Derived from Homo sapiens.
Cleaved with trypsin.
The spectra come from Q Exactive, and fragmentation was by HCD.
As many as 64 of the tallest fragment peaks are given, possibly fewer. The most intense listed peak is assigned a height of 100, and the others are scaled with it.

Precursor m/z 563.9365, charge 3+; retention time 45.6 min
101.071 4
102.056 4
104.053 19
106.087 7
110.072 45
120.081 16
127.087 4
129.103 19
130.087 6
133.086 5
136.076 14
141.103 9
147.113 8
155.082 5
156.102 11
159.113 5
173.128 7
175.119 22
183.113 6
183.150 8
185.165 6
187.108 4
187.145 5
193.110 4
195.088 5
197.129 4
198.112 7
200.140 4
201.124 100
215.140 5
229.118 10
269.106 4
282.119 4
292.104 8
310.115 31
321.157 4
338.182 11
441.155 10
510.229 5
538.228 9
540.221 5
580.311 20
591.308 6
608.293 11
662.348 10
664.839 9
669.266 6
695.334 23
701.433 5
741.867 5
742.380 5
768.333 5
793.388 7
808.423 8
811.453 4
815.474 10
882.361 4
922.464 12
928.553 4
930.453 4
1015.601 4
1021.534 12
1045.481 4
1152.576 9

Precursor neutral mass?
1688.788 Da, calculated as (m/z − 1.00728) × 3.

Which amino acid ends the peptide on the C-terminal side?
Residue: arginine (R).

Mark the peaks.
175.12: y1 +R
338.18: y2 +Y
580.31: y3 +K[Glutaryl]
695.33: y4 +D
808.42: y5 +L
922.46: y6 +N
1021.53: y7 +V
1152.58: y8 +M
229.12: b2 +DI
538.23: b5 +DGH
669.27: b6 +M
768.33: b7 +V
321.16: y2-NH3
201.12: a2
510.23: a5
195.09: int GH
269.11: int HM
310.12: int DGH
441.16: int DGHM
104.05: Imm-M
110.07: Imm-H
136.08: Imm-Y

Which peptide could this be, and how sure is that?
#1 DIDGHMVNLDK[Glutaryl]YR - good, 90%